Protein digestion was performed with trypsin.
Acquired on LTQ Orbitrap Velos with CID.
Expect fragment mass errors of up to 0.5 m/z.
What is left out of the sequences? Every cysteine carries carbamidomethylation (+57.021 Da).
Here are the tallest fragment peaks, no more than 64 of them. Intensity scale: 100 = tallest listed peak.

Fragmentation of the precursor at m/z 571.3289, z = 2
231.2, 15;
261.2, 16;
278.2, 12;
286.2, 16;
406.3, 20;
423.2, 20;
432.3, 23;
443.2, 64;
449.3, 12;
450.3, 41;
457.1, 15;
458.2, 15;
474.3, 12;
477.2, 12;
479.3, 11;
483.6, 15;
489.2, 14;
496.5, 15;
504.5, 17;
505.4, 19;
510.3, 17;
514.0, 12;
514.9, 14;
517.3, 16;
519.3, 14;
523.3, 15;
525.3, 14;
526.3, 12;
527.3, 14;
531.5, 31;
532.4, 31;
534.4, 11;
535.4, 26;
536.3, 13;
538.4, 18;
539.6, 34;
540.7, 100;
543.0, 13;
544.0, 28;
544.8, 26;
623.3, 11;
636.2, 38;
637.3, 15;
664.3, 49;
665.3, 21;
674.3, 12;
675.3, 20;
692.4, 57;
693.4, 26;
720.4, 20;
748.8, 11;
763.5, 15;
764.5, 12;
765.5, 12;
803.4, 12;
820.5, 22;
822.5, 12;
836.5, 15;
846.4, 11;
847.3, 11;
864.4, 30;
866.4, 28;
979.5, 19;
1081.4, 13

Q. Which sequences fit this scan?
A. R(+6.02)LTWEATPR(+6.02) (secure, 99%)

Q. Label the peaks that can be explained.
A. y2 +PR(+6.02) at 278.2, y4 +AT at 450.3, y6 +WE at 765.5, y7 +T at 866.4, y8 +L at 979.5, b5 at 692.4, b6 +A at 763.5, b7 +T at 864.4, b5-H2O at 674.3, b5-NH3 at 675.3, b7-H2O at 846.4, a4 at 535.4, b5 isotope at 693.4